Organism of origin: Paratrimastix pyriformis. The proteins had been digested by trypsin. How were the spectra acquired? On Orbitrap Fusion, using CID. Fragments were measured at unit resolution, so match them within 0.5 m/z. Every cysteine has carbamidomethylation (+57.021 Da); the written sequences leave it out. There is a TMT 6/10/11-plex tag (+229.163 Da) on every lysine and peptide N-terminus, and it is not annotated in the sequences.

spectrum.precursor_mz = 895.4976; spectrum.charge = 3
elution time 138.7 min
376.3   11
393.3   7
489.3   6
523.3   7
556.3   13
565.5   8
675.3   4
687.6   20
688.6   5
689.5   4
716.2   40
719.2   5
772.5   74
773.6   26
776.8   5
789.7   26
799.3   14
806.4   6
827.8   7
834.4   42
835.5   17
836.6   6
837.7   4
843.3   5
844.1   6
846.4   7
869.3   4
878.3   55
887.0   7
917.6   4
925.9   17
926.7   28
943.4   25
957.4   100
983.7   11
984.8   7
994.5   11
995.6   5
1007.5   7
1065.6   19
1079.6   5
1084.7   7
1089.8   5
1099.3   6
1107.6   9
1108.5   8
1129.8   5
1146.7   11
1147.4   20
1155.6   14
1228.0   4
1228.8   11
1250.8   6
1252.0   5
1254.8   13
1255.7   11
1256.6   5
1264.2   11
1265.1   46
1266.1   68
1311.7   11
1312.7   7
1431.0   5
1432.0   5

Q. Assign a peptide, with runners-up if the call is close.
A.
1. YYYDCIFGPFKPSVLK [confident, 99%]

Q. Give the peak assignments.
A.
376.3	y1
393.3	b1
489.3	y2
556.3	b2
565.5	y6^2
687.6	y8^2
716.2	y9^2
719.2	b3
772.5	y5
773.6	y5 isotope
789.7	y10^2
806.4	a4
834.4	b4
835.5	b4 isotope
925.9	y12^2
957.4	b11^2
983.7	y13^2
994.5	b5
995.6	b5 isotope
1065.6	y14^2
1107.6	b6
1108.5	b6 isotope
1129.8	y6
1155.6	b15^2
1311.7	b8
1312.7	b8 isotope
1431.0	y9
1432.0	y9 isotope